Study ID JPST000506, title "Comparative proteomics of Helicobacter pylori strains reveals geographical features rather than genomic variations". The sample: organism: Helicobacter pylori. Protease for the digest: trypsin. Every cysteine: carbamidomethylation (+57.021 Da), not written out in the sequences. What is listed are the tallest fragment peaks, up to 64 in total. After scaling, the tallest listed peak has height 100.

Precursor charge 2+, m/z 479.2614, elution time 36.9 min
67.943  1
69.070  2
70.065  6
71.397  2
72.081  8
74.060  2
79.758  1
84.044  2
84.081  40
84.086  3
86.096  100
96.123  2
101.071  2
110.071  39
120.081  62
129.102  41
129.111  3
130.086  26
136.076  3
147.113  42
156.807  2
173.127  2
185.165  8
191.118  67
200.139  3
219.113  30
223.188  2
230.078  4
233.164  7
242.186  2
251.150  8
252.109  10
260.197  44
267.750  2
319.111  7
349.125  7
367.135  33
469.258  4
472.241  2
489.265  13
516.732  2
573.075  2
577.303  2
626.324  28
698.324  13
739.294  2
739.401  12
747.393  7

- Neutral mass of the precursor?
  M = (m/z − 1.00728) × 2 = 956.508 Da.

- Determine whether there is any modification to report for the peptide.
  None to report.

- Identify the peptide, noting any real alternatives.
    AFIHNDLK | 0.99

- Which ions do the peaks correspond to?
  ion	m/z
y1	147.113
y2	260.197
y4	489.265
y5	626.324
b2	219.113
b4	469.258
b6	698.324
y1-H2O	129.102
y1-NH3	130.086
y2-H2O	242.186
y4-NH3	472.241
a2	191.118
int(ND)	230.078
int(IH)	251.150
int(HN)	252.109
int(HND)	367.135
K-NH3 immonium	84.081
L/I immonium	86.096
H immonium	110.071
F immonium	120.081

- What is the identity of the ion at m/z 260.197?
  The identity of the m/z 260.197 peak is y2: the last 2 residues (LK), charge 1+.

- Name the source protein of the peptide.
  LapA family protein (EC518_00585, A0A438Y0N8, Helicobacter pylori), residues 167 to 174 (not unique: other genes encoding it, 34).

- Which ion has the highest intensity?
  m/z 86.096, ion L/I immonium, the immonium ion of leucine or isoleucine.